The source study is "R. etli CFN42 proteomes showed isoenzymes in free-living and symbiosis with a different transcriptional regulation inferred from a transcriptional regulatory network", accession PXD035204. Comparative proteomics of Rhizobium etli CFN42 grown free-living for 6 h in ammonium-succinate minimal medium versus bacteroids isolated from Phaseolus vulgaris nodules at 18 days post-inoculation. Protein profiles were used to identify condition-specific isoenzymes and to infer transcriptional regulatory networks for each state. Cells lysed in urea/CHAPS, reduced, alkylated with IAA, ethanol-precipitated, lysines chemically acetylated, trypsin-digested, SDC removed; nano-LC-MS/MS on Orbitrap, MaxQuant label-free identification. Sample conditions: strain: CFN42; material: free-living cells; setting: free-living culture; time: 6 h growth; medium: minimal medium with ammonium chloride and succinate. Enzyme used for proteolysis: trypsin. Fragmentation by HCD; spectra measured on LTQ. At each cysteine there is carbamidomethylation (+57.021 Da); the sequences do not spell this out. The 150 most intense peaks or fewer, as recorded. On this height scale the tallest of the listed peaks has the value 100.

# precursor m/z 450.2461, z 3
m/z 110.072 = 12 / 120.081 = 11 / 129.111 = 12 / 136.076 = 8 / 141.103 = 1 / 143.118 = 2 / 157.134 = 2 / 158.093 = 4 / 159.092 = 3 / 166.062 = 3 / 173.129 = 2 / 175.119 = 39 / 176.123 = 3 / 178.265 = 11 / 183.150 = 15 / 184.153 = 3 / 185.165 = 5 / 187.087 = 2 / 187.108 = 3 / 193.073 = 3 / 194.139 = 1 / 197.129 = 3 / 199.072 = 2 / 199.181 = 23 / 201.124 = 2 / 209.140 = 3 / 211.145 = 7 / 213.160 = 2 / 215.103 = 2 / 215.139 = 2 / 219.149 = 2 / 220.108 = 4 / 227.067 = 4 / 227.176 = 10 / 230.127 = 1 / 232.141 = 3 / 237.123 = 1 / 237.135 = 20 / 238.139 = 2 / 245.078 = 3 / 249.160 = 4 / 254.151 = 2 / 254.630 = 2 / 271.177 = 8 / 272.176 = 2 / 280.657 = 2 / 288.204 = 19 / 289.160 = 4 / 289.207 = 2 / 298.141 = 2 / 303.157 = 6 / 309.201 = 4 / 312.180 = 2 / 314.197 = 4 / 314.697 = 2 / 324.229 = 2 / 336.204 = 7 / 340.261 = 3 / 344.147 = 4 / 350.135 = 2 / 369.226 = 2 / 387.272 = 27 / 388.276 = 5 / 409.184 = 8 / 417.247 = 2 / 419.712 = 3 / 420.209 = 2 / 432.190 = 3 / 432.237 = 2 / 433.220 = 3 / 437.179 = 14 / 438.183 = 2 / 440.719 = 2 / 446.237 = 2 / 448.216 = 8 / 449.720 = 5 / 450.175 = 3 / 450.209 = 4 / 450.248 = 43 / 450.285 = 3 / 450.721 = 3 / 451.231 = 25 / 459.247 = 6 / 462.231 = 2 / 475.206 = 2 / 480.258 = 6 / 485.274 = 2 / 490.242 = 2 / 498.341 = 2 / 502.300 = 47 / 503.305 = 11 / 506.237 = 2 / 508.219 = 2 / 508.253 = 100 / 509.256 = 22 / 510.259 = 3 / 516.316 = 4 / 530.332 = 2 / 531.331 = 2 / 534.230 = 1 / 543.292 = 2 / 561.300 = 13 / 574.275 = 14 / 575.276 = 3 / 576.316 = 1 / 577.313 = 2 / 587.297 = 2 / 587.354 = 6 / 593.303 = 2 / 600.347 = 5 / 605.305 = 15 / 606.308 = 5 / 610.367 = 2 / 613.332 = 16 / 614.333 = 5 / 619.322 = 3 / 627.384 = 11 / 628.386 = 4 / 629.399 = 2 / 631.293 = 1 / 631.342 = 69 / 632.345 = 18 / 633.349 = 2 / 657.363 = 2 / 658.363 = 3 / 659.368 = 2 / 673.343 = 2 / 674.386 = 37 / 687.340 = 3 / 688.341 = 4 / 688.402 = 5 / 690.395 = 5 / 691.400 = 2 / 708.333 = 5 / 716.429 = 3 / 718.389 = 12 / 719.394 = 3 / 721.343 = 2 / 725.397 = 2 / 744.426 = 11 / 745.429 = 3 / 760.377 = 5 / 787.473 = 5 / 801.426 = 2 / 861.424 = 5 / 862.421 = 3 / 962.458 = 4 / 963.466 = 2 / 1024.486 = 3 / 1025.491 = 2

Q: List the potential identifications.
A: VHVDGPIEDVIR
Estimated confidence: firm, 99%

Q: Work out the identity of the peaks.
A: 110.072 Imm-H, 158.093 y1-NH3, 175.119 y1, 176.123 y1 iso1, 183.150 int(PI-CO), 184.153 int(PI-CO) iso1, 185.165 int(VI-CO), 187.108 int(VD-CO), 194.139 y3^2, 209.140 a2, 211.145 int(PI), 213.160 int(VI), 215.103 int(VD), 227.067 int(ED-H2O), 237.135 b2, 238.139 b2 iso1, 245.078 int(ED), 254.630 b5^2, 271.177 y2-NH3, 288.204 y2, 289.207 y2 iso1, 303.157 b6^2, 336.204 b3, 344.147 int(EDV), 387.272 y3, 388.276 y3 iso1, 409.184 int(HVDG), 433.220 b4-H2O, 450.248 p^3, 480.258 a5, 485.274 y4-NH3, 490.242 b5-H2O, 502.300 y4, 503.305 y4 iso1, 508.253 b5, 509.256 b5 iso1, 510.259 b5 iso2, 577.313 a6, 587.297 b6-H2O, 605.305 b6, 606.308 b6 iso1, 613.332 y5-H2O, 614.333 y5-H2O iso1, 631.342 y5, 632.345 y5 iso1, 633.349 y5 iso2, 690.395 a7, 691.400 a7 iso1, 718.389 b7, 719.394 b7 iso1, 744.426 y6, 745.429 y6 iso1, 962.458 b9, 963.466 b9 iso1